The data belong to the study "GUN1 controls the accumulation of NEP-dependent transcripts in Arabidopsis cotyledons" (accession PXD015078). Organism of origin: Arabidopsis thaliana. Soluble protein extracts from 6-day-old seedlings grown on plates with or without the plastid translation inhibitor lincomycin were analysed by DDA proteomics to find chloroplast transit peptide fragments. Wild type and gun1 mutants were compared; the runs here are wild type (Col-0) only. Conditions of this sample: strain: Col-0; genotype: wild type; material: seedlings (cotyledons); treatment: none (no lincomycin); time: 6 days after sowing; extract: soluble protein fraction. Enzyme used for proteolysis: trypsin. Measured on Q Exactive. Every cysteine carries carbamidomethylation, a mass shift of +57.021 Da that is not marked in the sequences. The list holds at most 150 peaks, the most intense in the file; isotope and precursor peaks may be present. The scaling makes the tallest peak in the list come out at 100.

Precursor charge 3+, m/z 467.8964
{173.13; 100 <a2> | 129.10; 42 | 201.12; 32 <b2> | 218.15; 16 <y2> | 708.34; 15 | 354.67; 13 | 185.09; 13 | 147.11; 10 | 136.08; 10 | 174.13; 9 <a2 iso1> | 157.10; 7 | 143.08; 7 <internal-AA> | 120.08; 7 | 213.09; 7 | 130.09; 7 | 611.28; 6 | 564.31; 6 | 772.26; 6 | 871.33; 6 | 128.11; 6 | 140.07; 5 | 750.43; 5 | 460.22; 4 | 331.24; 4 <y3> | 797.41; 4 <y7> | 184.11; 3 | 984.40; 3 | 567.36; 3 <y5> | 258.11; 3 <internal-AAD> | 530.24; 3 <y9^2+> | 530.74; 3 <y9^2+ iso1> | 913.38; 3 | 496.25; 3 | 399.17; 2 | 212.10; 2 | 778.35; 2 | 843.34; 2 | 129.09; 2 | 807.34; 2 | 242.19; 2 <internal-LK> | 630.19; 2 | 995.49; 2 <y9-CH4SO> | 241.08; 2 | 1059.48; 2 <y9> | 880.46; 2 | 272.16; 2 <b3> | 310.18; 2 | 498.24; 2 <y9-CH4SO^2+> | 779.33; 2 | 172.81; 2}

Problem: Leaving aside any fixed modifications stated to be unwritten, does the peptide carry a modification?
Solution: Modified: yes (oxidation on M6).

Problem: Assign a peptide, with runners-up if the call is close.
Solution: SLAADM(+15.99)DDHVLKA
How sure: 99%

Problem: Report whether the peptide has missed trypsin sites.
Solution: 1 left uncut: after K12.